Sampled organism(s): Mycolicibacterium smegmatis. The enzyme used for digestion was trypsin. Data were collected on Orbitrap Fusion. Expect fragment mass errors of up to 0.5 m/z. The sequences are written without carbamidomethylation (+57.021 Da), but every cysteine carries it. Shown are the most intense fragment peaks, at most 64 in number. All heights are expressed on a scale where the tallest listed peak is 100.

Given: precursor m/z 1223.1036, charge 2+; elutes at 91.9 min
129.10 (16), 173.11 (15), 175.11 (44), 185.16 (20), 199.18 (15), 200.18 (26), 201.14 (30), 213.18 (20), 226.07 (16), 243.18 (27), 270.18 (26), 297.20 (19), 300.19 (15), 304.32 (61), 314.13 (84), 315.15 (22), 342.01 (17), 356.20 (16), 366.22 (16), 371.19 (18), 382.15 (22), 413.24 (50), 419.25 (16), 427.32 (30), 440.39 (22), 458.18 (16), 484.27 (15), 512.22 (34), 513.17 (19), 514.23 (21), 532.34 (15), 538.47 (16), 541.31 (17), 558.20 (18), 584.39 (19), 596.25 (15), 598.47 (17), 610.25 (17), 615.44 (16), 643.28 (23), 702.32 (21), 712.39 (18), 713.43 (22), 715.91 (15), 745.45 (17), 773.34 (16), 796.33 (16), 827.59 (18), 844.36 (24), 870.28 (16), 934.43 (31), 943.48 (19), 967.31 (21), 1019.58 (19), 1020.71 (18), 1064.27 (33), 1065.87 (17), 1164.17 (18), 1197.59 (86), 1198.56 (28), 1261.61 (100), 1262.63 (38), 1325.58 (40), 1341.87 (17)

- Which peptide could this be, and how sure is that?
  #1 AEIVVMSNVLGAPETPAM(ox)SLDER [99%]

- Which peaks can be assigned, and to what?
  173.11 (a2) | 175.11 (y1) | 201.14 (b2) | 304.32 (y2) | 314.13 (b3) | 413.24 (b4) | 419.25 (y3) | 484.27 (a5) | 512.22 (b5) | 514.23 (y4-H2O) | 532.34 (y4) | 615.44 (a6) | 643.28 (b6) | 702.32 (a7) | 712.39 (b7-H2O) | 844.36 (b8) | 934.43 (y8) | 943.48 (b9) | 1261.61 (y11) | 1262.63 (y11 M+1)

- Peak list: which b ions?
  b2, b3, b4, b5, b6, b8 and b9.

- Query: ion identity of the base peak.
  It is y11 at m/z 1261.61: the last 11 residues (PETPAMSLDER), charge 1+.